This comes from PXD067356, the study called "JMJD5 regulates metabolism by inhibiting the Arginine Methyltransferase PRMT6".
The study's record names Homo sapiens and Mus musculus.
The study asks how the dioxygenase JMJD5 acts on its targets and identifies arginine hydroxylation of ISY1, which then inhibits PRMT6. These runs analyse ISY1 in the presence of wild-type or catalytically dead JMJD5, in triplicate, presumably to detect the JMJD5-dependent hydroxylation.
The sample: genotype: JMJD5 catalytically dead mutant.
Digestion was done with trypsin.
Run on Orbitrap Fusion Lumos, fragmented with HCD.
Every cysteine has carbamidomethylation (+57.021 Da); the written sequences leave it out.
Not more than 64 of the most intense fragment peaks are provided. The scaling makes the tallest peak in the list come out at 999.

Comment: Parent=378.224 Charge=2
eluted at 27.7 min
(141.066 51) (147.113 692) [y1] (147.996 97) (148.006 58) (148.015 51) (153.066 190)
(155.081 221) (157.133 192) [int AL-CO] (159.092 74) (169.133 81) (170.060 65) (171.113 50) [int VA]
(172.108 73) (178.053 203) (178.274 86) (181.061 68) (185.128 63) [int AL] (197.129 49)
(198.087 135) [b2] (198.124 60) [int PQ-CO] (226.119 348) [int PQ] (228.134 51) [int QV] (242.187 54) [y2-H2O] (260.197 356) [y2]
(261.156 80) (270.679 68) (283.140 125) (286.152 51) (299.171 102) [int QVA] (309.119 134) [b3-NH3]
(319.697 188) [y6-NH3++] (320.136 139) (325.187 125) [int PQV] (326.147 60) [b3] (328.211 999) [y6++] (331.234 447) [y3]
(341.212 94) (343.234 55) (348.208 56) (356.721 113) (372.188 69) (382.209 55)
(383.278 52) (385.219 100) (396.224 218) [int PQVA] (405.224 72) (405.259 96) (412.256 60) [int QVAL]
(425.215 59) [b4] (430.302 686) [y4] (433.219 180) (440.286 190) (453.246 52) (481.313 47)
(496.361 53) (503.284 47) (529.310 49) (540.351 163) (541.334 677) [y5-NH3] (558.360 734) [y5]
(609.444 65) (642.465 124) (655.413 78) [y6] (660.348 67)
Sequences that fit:
#1 [+43.0058]-GPQVALK: 80%